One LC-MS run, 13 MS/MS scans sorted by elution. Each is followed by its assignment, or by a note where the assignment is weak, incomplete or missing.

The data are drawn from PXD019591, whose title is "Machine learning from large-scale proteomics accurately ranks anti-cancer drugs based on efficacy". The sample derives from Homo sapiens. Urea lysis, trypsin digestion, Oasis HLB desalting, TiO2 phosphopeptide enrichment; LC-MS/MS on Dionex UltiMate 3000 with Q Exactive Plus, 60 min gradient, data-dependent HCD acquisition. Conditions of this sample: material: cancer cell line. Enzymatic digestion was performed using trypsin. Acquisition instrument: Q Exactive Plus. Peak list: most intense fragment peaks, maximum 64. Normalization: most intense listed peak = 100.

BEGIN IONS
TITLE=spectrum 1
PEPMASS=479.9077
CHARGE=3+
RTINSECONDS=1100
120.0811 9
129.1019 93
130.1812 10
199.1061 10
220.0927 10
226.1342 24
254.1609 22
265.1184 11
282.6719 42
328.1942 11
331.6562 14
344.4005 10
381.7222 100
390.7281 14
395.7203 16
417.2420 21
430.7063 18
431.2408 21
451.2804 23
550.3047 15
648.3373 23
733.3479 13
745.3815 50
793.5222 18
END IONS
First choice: KPTS(+79.97)AKPSSTTPR
ID confidence: 40%
Competing matches: KPT(+79.97)SAKPSSTTPR, 20%
Observed mass: 1436.701 Da
Peak annotations, taking the likeliest candidate: 745.3815 y7 | 648.3373 y6 | 254.1609 y2-H2O | 430.7063 b8-NH3 2+

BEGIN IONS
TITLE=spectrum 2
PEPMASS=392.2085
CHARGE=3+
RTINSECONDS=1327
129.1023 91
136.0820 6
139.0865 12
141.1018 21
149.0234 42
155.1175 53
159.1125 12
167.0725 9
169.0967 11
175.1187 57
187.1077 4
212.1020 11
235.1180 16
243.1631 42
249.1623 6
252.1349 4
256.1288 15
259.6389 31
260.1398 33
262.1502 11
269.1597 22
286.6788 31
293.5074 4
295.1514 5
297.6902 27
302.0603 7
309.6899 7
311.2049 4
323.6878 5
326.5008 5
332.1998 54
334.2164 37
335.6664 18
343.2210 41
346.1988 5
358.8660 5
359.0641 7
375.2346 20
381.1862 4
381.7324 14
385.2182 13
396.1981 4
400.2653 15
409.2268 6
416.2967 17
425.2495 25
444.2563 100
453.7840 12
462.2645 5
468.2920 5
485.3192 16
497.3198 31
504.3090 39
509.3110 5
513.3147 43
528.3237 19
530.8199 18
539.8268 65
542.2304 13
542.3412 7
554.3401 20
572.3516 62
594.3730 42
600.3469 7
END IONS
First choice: ARSVS(+79.97)PPPKR
ID confidence: 99%
Competing matches: n/a
PTMs: phosphorylation on S5; Observed mass: 1173.604 Da
Peak annotations: 175.1187 y1 | 332.1998 y6-H3PO4 2+ | 594.3730 y5 | 497.3198 y4 | 297.6902 y5 2+ | 425.2495 y8-H3PO4 2+ | 400.2653 y3 | 381.7324 y7-H3PO4 2+ | 249.1623 y4 2+ | 381.1862 y6 2+

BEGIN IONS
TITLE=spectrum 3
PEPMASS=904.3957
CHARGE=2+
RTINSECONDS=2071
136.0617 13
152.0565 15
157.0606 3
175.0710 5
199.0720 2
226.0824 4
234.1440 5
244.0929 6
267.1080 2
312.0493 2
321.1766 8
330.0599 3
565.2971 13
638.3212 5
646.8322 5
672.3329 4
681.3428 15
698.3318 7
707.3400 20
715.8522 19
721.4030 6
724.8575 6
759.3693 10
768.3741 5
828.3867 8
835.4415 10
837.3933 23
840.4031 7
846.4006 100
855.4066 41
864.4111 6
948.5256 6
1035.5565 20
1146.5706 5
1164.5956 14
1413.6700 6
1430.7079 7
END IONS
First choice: SSSSS(+79.97)QESLNRPFSSK
ID confidence: 90%
Competing matches: SSSS(+79.97)SQESLNRPFSSK, 5%
PTMs: phosphorylation on S5; Observed mass: 1806.777 Da
Peak annotations, taking the likeliest candidate: 855.4066 parent-H3PO4 2+ | 1035.5565 y9 | 681.3428 y12-H3PO4 2+ | 1164.5956 y10 | 565.2971 y5 | 835.4415 y7 | 321.1766 y3 | 721.4030 y6 | 244.0929 b3-H2O | 724.8575 y13-H3PO4 2+ | 948.5256 y8 | 234.1440 y2 | 638.3212 y11-NH3 2+ | 768.3741 y14-H3PO4 2+ | 175.0710 b2 | 646.8322 y11 2+ | 157.0606 b2-H2O

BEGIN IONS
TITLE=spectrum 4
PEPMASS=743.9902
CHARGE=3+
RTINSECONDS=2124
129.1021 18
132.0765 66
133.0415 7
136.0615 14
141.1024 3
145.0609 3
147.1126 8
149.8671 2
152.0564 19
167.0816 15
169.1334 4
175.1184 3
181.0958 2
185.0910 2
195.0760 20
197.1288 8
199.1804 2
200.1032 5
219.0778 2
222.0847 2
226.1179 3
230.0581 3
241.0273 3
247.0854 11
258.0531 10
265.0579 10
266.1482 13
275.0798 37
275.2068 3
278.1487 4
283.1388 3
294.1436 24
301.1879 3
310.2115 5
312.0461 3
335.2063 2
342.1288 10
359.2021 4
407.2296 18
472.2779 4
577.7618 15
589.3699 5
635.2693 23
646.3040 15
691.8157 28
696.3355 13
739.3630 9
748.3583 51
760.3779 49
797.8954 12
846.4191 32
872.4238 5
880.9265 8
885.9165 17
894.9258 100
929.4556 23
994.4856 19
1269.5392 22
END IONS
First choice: NC(+57.02)PS(+79.97)PVLIDC(+57.02)PHPNC(+57.02)NKK
ID confidence: 99%
Competing matches: n/a
PTMs: carbamidomethylation on C2, phosphorylation on S4, carbamidomethylation on C10 and carbamidomethylation on C15; Observed mass: 2228.949 Da
Peak annotations: 748.3583 y12 2+ | 760.3779 y6 | 275.0798 b2 | 846.4191 y14 2+ | 691.8157 y11 2+ | 929.4556 y16-H3PO4 2+ | 635.2693 y10 2+ | 1269.5392 y10 | 994.4856 y8 | 129.1021 y1-H2O | 577.7618 y9 2+ | 797.8954 y13 2+ | 247.0854 a2 | 265.0579 internal PS(+79.97) | 258.0531 b2-NH3 | 147.1126 y1 | 197.1288 internal PV | 880.9265 y15-H3PO4 2+ | 133.0415 imm. C(cam) | 310.2115 internal PVL | 169.1334 internal PV-CO | 275.2068 y2

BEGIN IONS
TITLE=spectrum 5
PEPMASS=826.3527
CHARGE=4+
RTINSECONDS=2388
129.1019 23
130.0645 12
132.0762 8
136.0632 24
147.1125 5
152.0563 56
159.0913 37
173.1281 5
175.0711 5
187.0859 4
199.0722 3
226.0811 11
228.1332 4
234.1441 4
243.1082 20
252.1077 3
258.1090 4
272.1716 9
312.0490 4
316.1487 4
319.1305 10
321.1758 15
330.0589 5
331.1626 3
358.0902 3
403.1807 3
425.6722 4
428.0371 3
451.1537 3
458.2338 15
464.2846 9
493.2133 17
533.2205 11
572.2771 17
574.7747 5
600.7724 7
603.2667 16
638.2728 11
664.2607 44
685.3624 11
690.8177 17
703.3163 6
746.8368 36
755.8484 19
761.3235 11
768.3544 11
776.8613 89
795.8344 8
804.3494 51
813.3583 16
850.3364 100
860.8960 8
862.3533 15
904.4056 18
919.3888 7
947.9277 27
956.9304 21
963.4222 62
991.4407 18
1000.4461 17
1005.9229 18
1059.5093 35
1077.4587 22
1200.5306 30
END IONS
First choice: KSDSDMWINQSSSLDSSTSS(+79.97)QEHLNHSSK
ID confidence: 75%
Competing matches: KSDSDMWINQSSSLDSS(+79.97)TSSQEHLNHSSK, 10%; KSDSDMWINQSSSLDSSTS(+79.97)SQEHLNHSSK, 5%; KSDSDMWINQSSSLDSST(+79.97)SSQEHLNHSSK, 5%
Observed mass: 3301.382 Da
Peak annotations, taking the likeliest candidate: 850.3364 b7 | 963.4222 b8 | 664.2607 b6 | 159.0913 imm. W | 129.1019 y1-H2O | 1077.4587 b9 | 956.9304 y18-H3PO4 2+ | 243.1082 internal NQ | 755.8484 y14-H3PO4 2+ | 1005.9229 y18 2+ | 572.2771 y5 | 1000.4461 y19-H3PO4 2+ | 603.2667 b10 2+ | 813.3583 y15-H3PO4 2+ | 458.2338 y4 | 321.1758 y3 | 862.3533 y15 2+ | 533.2205 b5 | 685.3624 y6 | 638.2728 b11-NH3 2+ | 761.3235 y13 2+ | 795.8344 y14-H2O 2+ | 147.1125 y1 | 574.7747 y10-H3PO4 2+ | 175.0711 internal SS | 234.1441 y2 | 258.1090 b5-H2O 2+ | 316.1487 internal SLD | 425.6722 b7 2+ | 228.1332 internal IN | 403.1807 internal SSLD | 331.1626 b3 | 252.1077 internal NH

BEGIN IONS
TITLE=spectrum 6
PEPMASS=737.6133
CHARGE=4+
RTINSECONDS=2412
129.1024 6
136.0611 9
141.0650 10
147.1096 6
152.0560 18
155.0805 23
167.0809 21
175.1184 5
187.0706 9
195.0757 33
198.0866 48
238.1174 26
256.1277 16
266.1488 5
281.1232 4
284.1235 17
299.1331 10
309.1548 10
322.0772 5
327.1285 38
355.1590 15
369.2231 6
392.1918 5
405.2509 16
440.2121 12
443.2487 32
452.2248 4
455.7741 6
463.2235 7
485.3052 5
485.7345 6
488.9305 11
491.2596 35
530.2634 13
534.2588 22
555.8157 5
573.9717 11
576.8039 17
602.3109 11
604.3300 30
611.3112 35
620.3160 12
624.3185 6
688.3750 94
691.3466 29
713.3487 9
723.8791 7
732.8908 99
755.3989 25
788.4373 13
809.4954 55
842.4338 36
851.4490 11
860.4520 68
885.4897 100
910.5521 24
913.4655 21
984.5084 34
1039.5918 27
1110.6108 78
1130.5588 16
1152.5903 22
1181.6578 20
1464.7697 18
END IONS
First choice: S(+79.97)AGELPAAHTAAAPGTPGEAAETPARPGLAK
ID confidence: 90%
Competing matches: n/a
PTMs: phosphorylation on S1; Observed mass: 2946.424 Da
Peak annotations: 732.8908 y15 2+ | 1110.6108 y11 | 860.4520 y18 2+ | 809.4954 y8 | 198.0866 b3-H3PO4 | 327.1285 b4-H3PO4 | 1039.5918 y10 | 238.1174 internal PGT-H2O | 910.5521 y9 | 155.0805 internal PG | 1181.6578 y12 | 1464.7697 y15 | 284.1235 internal PGE | 405.2509 y8 2+ | 1130.5588 b13-H3PO4 | 256.1277 internal PGT | 355.1590 internal PGEA | 530.2634 b12-H3PO4 2+ | 440.2121 b5-H3PO4 | 488.9305 y15 3+ | 573.9717 y18 3+ | 851.4490 y18-H2O 2+ | 141.0650 b2-H3PO4 | 187.0706 internal GE | 723.8791 y15-H2O 2+ | 129.1024 y1-H2O | 455.7741 y9 2+ | 485.3052 y5 | 555.8157 y11 2+

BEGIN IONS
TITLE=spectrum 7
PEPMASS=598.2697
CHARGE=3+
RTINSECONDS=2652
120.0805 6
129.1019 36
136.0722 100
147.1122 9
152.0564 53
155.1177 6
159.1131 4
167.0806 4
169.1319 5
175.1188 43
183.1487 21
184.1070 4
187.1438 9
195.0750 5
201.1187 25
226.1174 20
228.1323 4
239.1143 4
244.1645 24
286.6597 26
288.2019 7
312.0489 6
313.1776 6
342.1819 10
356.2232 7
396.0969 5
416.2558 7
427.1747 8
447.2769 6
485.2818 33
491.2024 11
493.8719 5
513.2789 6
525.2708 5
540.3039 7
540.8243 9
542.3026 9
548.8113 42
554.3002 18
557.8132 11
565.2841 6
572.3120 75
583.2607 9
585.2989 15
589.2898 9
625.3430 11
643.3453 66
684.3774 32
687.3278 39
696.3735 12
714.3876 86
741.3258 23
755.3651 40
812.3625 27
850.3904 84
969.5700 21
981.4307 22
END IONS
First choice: NKLESDYMAASS(+79.97)QLR
ID confidence: 95%
Competing matches: n/a
PTMs: phosphorylation on S12; Observed mass: 1791.787 Da
Peak annotations: 714.3876 y7-H3PO4 | 850.3904 b7 | 643.3453 y6-H3PO4 | 175.1188 y1 | 687.3278 b6 | 485.2818 y4-H3PO4 | 812.3625 y7 | 741.3258 y6 | 981.4307 b8 | 226.1174 b2-NH3 | 583.2607 y4 | 416.2558 y3 | 288.2019 y2 | 356.2232 b3

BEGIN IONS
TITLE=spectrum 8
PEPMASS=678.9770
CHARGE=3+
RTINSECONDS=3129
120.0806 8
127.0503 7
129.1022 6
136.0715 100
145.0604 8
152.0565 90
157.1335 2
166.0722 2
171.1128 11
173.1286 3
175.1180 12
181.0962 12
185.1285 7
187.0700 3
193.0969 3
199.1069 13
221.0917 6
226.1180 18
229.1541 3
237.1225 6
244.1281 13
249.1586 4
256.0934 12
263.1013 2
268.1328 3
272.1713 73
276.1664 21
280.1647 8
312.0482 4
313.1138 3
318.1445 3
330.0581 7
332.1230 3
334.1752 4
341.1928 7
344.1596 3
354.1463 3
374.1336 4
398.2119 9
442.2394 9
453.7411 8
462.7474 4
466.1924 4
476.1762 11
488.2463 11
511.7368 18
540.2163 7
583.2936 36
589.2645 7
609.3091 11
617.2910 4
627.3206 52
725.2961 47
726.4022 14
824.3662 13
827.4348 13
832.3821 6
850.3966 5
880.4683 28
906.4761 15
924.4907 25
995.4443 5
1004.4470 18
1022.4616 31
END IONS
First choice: GSEGYLAATYPTVGQTS(+79.97)PR
ID confidence: 98%
Competing matches: n/a
PTMs: phosphorylation on S17; Observed mass: 2033.909 Da
Peak annotations: 272.1713 y2 | 627.3206 y6-H3PO4 | 725.2961 y6 | 1022.4616 y9 | 924.4907 y9-H3PO4 | 511.7368 y9 2+ | 226.1180 internal AAT-H2O | 1004.4470 y9-H2O | 199.1069 internal PT | 824.3662 y7 | 244.1281 internal AAT | 827.4348 y8-H3PO4 | 181.0962 internal PT-H2O | 175.1180 y1 | 256.0934 b3-H2O | 171.1128 internal PT-CO | 476.1762 b5-H2O | 442.2394 y4-H3PO4 | 145.0604 b2 | 589.2645 b6-H2O | 185.1285 internal LA | 540.2163 y4 | 127.0503 b2-H2O | 341.1928 y3-H3PO4 | 221.0917 internal GY | 832.3821 b9-H2O | 995.4443 b10-H2O | 850.3966 b9 | 334.1752 internal GYL | 462.7474 y9-H3PO4 2+ | 187.0700 internal EG | 313.1138 b4-H2O | 193.0969 internal GY-CO | 354.1463 y6-H2O 2+ | 157.1335 internal LA-CO

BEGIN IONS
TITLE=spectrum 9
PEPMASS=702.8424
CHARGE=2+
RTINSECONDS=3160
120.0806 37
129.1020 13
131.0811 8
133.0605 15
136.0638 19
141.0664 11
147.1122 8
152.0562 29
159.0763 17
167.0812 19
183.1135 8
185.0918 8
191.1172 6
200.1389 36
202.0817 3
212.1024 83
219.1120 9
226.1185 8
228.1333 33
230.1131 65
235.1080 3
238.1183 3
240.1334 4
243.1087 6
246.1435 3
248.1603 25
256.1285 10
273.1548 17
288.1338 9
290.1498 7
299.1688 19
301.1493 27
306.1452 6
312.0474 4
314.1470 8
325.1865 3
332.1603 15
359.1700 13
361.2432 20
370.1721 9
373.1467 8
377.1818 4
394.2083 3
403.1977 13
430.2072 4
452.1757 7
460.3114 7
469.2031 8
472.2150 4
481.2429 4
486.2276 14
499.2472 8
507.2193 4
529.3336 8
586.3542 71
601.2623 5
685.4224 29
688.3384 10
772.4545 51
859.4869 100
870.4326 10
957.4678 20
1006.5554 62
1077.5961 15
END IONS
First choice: ASAAFSSVGS(+79.97)VITK
ID confidence: 99%
Competing matches: n/a
PTMs: phosphorylation on S10; Observed mass: 1403.670 Da
Peak annotations: 859.4869 y9-H3PO4 | 212.1024 b3-H2O | 586.3542 y6-H3PO4 | 230.1131 b3 | 1006.5554 y10-H3PO4 | 772.4545 y8-H3PO4 | 120.0806 imm. F | 685.4224 y7-H3PO4 | 301.1493 b4 | 248.1603 y2 | 957.4678 y9 | 361.2432 y3 | 273.1548 a4 | 159.0763 b2 | 1077.5961 y11-H3PO4 | 129.1020 y1-H2O | 141.0664 b2-H2O | 870.4326 y8 | 219.1120 internal AF | 288.1338 internal AFS-H2O | 147.1122 y1 | 131.0811 a2 | 529.3336 y5-H3PO4 | 290.1498 internal AAF | 460.3114 y4 | 306.1452 internal AFS | 191.1172 internal AF-CO | 430.2072 b5-H2O | 377.1818 internal SAAF | 235.1080 internal FS

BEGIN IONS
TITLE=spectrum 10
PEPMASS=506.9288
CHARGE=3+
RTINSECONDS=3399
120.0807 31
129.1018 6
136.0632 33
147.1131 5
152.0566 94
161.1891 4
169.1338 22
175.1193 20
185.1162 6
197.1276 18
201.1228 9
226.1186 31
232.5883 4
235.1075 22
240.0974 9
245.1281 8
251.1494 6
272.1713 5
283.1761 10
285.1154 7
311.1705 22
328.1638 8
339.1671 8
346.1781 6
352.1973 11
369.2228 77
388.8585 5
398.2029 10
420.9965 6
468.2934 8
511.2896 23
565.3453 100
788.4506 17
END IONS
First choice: LSQS(+79.97)IPFTPVPPR
ID confidence: 55%
Competing matches: LSQSIPFT(+79.97)PVPPR, 35%; LS(+79.97)QSIPFTPVPPR, 5%
Observed mass: 1517.765 Da
Peak annotations, taking the likeliest candidate: 565.3453 y5 | 369.2228 y3 | 120.0807 imm. F | 511.2896 b5-H3PO4 | 169.1338 internal PV-CO | 311.1705 b3-H2O | 175.1193 y1 | 197.1276 internal PV | 352.1973 y3-NH3 | 398.2029 b4-H3PO4 | 283.1761 y5 2+ | 201.1228 b2 | 245.1281 internal PF | 328.1638 internal PFT-H2O | 468.2934 y4 | 346.1781 internal PFT | 185.1162 y3 2+ | 272.1713 y2

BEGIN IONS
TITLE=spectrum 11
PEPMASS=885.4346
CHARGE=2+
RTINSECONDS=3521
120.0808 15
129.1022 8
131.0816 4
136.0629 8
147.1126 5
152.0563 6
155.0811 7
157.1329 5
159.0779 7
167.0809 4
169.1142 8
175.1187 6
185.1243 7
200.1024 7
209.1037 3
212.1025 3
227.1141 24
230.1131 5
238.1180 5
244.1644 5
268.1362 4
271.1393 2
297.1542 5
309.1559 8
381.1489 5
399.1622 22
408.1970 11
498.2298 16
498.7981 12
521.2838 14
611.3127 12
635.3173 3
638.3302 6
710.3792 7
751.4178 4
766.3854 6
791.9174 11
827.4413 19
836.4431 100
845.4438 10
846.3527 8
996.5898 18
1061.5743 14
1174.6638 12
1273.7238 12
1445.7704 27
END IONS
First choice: (-17.03)-QRAS(+79.97)LSSAPVVLVGDHA
ID confidence: 80%
Competing matches: (-17.03)-QRASLS(+79.97)SAPVVLVGDHA, 10%; (-17.03)-QRASLSS(+79.97)APVVLVGDHA, 10%
Observed mass: 1768.855 Da
Peak annotations, taking the likeliest candidate: 836.4431 parent-H3PO4 2+ | 1445.7704 b15-H3PO4 | 227.1141 y2 | 399.1622 y4 | 498.2298 y5 | 1061.5743 b11-H3PO4 | 521.2838 b5-H3PO4 | 611.3127 y6 | 1174.6638 b12-H3PO4 | 1273.7238 b13-H3PO4 | 791.9174 b16-H3PO4 2+ | 408.1970 b4-H3PO4 | 846.3527 b8-H2O | 710.3792 y7 | 159.0779 internal SA | 766.3854 b8-H3PO4 | 381.1489 y4-H2O | 268.1362 b2 | 131.0816 internal SA-CO | 209.1037 y2-H2O

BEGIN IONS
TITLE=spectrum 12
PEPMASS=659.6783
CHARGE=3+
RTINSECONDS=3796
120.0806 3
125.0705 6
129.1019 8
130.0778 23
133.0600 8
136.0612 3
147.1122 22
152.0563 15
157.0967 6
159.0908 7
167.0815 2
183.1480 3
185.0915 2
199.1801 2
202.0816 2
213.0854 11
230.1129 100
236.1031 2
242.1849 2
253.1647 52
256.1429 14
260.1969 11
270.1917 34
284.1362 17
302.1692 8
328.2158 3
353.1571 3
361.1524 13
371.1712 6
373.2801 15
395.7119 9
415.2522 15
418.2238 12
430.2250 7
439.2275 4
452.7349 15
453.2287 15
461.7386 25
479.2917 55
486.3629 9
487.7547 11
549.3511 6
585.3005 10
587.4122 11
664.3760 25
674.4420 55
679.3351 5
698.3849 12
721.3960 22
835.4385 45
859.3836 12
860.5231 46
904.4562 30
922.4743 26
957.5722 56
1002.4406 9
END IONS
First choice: IRPLS(+79.97)DGNSPWSTILIK
ID confidence: 99%
Competing matches: n/a
PTMs: phosphorylation on S5; Observed mass: 1976.013 Da
Peak annotations: 957.5722 y8 | 674.4420 y6 | 479.2917 y8 2+ | 253.1647 b2-NH3 | 860.5231 y7 | 835.4385 b8-H3PO4 | 270.1917 b2 | 922.4743 b9-H3PO4 | 664.3760 b6-H3PO4 | 461.7386 b9-H3PO4 2+ | 147.1122 y1 | 721.3960 b7-H3PO4 | 284.1362 internal PW | 373.2801 y3 | 415.2522 internal STIL | 256.1429 internal PW-CO | 698.3849 internal PWSTIL | 418.2238 b8-H3PO4 2+ | 260.1969 y2 | 587.4122 y5 | 585.3005 internal PWSTI | 1002.4406 b9-H2O | 486.3629 y4 | 302.1692 internal STI | 129.1019 y1-H2O | 159.0908 imm. W | 157.0967 internal SP-CO | 371.1712 internal SPW | 549.3511 b5-H3PO4 | 353.1571 internal SPW-H2O | 202.0816 internal NS | 242.1849 y2-H2O | 185.0915 internal SP | 167.0815 internal SP-H2O

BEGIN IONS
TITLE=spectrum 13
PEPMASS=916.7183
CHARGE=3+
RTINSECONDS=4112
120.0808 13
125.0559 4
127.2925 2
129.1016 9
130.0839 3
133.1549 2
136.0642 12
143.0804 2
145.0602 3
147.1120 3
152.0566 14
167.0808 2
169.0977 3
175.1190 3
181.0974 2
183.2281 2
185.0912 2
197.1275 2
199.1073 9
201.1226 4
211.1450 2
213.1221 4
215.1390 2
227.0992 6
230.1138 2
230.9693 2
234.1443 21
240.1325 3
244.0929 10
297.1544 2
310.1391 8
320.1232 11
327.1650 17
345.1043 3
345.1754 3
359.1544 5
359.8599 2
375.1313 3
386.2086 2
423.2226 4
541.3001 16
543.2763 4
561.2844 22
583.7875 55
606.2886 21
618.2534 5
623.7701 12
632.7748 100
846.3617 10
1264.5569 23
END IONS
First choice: SGVDQMDLFGDMSTPPDLNS(+79.97)PTESK
ID confidence: 90%
Competing matches: n/a
PTMs: phosphorylation on S20; Observed mass: 2747.133 Da
Peak annotations: 632.7748 y11 2+ | 583.7875 y11-H3PO4 2+ | 561.2844 y5 | 234.1443 y2 | 120.0808 imm. F | 623.7701 y11-H2O 2+ | 320.1232 internal FGD | 244.0929 internal DQ | 846.3617 b8 | 129.1016 y1-H2O | 199.1073 internal TP | 310.1391 internal PPD | 359.1544 b4 | 618.2534 b6 | 543.2763 y5-H2O | 423.2226 internal PPDL | 145.0602 b2 | 345.1754 y3-H2O | 375.1313 internal DQM | 130.0839 y1-NH3 | 147.1120 y1 | 181.0974 internal TP-H2O